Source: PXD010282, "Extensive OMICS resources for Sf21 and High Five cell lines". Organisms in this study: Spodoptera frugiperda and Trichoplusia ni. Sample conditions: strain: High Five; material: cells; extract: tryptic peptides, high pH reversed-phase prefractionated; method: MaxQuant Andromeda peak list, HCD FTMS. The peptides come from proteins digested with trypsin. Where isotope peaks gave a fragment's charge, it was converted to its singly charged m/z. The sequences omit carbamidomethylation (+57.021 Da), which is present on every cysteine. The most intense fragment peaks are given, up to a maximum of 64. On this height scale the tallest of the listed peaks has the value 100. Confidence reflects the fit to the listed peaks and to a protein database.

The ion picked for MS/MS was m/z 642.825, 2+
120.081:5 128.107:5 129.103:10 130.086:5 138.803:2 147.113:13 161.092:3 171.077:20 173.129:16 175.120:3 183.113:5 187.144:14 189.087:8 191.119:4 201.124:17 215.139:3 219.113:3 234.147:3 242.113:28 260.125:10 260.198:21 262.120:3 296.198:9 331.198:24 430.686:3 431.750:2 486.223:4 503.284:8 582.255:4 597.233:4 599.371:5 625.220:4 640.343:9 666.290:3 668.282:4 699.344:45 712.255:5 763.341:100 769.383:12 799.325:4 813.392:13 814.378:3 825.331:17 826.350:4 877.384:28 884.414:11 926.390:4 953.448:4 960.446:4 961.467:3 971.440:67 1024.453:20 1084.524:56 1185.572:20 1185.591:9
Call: VTLSDEHQDLK 0.99
PTMs: none; Theoretical neutral mass: 1283.6357 Da; Precursor neutral mass: 1283.635 Da
Interpreted peaks:
- 129.103: y1-H2O
- 130.086: y1-NH3
- 147.113: y1
- 173.129: a2
- 183.113: b2-H2O
- 201.124: b2
- 260.198: y2
- 296.198: b3-H2O
- 486.223: y8^2
- 503.284: y4
- 640.343: y5
- 769.383: y6
- 884.414: y7
- 971.440: y8
- 1084.524: y9
- 1185.572: y10